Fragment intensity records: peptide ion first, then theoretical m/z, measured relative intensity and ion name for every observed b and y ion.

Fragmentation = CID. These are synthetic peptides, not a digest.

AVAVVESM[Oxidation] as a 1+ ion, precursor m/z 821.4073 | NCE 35
picco 242.150: 6 = b3
picco 253.085: 10 = y2
picco 341.218: 38 = b4
picco 382.128: 15 = y3
picco 440.287: 43 = b5
picco 481.196: 52 = y4
picco 569.329: 78 = b6
picco 580.265: 23 = y5
picco 651.302: 31 = y6
picco 656.361: 100 = b7

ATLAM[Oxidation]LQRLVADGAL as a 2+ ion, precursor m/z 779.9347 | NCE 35
picco 375.187: 6 = y4
picco 446.225: 16 = y5
picco 451.250: 1 = b8++
picco 507.792: 6 = b9++
picco 545.293: 4 = y6
picco 557.326: 19 = b10++
picco 592.845: 10 = b11++
picco 617.333: 1 = b6
picco 650.358: 27 = b12++
picco 658.377: 14 = y7
picco 678.869: 63 = b13++
picco 714.387: 100 = b14++
picco 745.391: 3 = b7
picco 814.478: 3 = y8
picco 901.492: 6 = b8
picco 942.537: 2 = y9
picco 1014.576: 10 = b9
picco 1113.645: 54 = b10
picco 1184.682: 28 = b11
picco 1299.709: 5 = b12

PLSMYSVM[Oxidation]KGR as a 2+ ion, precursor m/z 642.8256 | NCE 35
picco 211.144: 8 = b2
picco 232.140: 5 = y2
picco 298.176: 16 = b3
picco 360.235: 5 = y3
picco 428.721: 5 = y7++
picco 429.217: 5 = b4
picco 494.241: 5 = y8++
picco 507.271: 14 = y4
picco 537.757: 100 = y9++
picco 592.280: 11 = b5
picco 594.299: 16 = y10++
picco 606.339: 16 = y5
picco 693.371: 41 = y6
picco 856.435: 41 = y7
picco 987.475: 19 = y8
picco 1053.511: 3 = b9
picco 1074.507: 41 = y9

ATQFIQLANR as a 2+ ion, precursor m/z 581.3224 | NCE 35
picco 175.119: 22 = y1
picco 289.162: 46 = y2
picco 301.151: 15 = b3
picco 357.716: 6 = y6++
picco 360.199: 48 = y3
picco 431.251: 11 = y7++
picco 448.219: 35 = b4
picco 473.283: 87 = y4
picco 495.280: 80 = y8++
picco 545.804: 43 = y9++
picco 561.303: 100 = b5
picco 601.342: 94 = y5
picco 689.362: 35 = b6
picco 714.426: 69 = y6
picco 802.446: 37 = b7
picco 861.494: 69 = y7
picco 873.483: 59 = b8
picco 987.526: 22 = b9
picco 989.553: 9 = y8

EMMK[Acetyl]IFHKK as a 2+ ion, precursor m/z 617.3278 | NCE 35
picco 261.090: 15 = b2
picco 275.208: 28 = y2
picco 392.131: 3 = b3
picco 412.267: 45 = y3
picco 421.766: 14 = y6++
picco 480.228: 2 = b7++
picco 487.286: 83 = y7++
picco 544.275: 100 = b8++
picco 552.806: 78 = y8++
picco 559.335: 89 = y4
picco 562.236: 22 = b4
picco 672.419: 74 = y5
picco 675.320: 18 = b5
picco 822.389: 16 = b6
picco 842.525: 42 = y6
picco 959.448: 54 = b7
picco 973.565: 50 = y7
picco 1087.543: 81 = b8
picco 1104.606: 4 = y8

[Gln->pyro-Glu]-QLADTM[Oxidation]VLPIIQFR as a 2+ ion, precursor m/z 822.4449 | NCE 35
picco 322.187: 3 = y2
picco 450.246: 17 = y3
picco 512.235: 3 = b5
picco 563.330: 15 = y4
picco 617.355: 1 = y10++
picco 659.271: 11 = b6
picco 674.868: 2 = y11++
picco 710.387: 2 = y12++
picco 758.339: 39 = b7
picco 773.467: 100 = y6
picco 871.423: 56 = b8
picco 886.551: 31 = y7
picco 985.619: 8 = y8
picco 1081.560: 6 = b10
picco 1132.655: 3 = y9
picco 1194.644: 10 = b11
picco 1469.771: 2 = b13

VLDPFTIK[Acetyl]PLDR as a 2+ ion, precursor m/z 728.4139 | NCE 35
picco 290.146: 1 = y2
picco 328.187: 7 = b3
picco 442.764: 1 = y7++
picco 500.283: 61 = y4
picco 516.298: 2 = y8++
picco 564.824: 100 = y9++
picco 572.308: 6 = b5
picco 622.338: 48 = y10++
picco 670.388: 52 = y5
picco 673.356: 11 = b6
picco 678.880: 2 = y11++
picco 783.472: 19 = y6
picco 786.440: 30 = b7
picco 884.520: 18 = y7
picco 956.545: 47 = b8
picco 1031.588: 4 = y8
picco 1128.641: 29 = y9
picco 1166.682: 2 = b10
picco 1243.668: 16 = y10
picco 1281.709: 2 = b11

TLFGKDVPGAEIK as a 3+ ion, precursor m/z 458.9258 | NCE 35
picco 215.139: 11 = b2
picco 260.197: 2 = y2
picco 307.679: 23 = y6++
picco 362.207: 1 = b3
picco 381.213: 5 = b7++
picco 429.740: 2 = b8++
picco 507.285: 4 = y10++
picco 517.298: 4 = y5
picco 547.324: 2 = b5
picco 558.290: 2 = b11++
picco 580.819: 100 = y11++
picco 614.351: 11 = y6
picco 662.351: 1 = b6
picco 761.419: 9 = b7